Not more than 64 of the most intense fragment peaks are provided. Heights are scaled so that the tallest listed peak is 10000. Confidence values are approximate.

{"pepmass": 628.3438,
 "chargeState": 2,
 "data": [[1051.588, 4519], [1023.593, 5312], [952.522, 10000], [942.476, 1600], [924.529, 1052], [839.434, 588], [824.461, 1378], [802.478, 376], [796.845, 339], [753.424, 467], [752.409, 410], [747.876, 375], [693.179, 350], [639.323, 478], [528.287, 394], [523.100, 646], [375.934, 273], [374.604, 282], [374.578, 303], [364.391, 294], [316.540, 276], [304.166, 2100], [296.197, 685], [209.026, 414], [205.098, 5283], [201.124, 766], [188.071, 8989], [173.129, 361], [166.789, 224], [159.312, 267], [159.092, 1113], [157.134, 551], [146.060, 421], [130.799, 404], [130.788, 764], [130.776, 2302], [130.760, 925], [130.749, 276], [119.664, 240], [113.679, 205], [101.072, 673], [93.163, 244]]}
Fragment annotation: 205.098 -> y(1) +W; 304.166 -> y(2) +V; 942.476 -> y(8); 528.287 -> y(9)^2+ +L; 201.124 -> b(2) +LS; 753.424 -> b(7); 824.461 -> b(8) +A; 952.522 -> b(9) +Q; 1051.588 -> b(10) +V; 296.197 -> b(3)-H2O; 173.129 -> a(2); 924.529 -> a(9); 1023.593 -> a(10); 639.323 -> int PRGEAQ; 101.072 -> imm Q; 159.092 -> imm W
Interpretation: LSLPRGEAQVW
Assignment confidence: near certain, 99%
PTMs: none
Error: +0.8 ppm
Explained intensity: 64%
Cleavages seen: 6 of 10
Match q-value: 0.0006
Protein: Integrin alpha-IIb (ITGA2B, P08514)
Residues: 973-983
Species: Homo sapiens
Observed mass: 1254.673 Da
Residues the ladder does not order: L1-S2, P4-E7

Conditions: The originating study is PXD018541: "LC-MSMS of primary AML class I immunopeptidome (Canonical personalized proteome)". The sample is from Homo sapiens. Recorded for this sample: material: leukemic blasts; clinical group: acute myeloid leukemia; extract: MHC class I peptides. Measurement was carried out with no protease digestion. MS instrument: Q Exactive HF.